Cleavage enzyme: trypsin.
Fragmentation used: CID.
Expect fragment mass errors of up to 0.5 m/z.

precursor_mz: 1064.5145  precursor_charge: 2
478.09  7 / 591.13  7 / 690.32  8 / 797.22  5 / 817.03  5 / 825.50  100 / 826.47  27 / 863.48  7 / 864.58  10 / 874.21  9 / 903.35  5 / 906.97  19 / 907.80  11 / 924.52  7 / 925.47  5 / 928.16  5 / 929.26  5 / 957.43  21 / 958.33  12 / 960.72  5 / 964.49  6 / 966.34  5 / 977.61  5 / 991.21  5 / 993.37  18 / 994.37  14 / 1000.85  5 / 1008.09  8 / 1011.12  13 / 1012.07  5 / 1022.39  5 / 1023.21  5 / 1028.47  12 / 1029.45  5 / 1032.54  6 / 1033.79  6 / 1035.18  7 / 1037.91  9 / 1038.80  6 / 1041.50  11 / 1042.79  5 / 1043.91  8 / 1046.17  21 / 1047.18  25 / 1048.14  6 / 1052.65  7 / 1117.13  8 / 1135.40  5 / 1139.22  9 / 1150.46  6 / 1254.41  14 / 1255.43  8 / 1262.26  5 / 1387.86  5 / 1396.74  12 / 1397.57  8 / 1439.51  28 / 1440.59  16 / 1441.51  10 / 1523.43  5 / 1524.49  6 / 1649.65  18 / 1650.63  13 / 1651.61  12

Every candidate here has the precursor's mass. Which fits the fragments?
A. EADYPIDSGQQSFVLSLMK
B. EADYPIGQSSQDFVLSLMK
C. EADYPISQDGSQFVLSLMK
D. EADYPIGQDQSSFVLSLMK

Choice D (EADYPIGQDQSSFVLSLMK). Match counts for b and y ions: 11 for A, 12 for B, 10 for C and 14 for D.

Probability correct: 99%
Peak annotations: 825.50 = y_15 2+, 1439.51 = y_13, 906.97 = y_16 2+, 1649.65 = y_15, 993.37 = y_9-H2O, 1440.59 = y_13 M+1, 1254.41 = y_11, 874.21 = b_8, 1255.43 = y_11 M+1, 690.32 = y_6, 591.13 = y_5, 478.09 = y_4, 964.49 = y_17 2+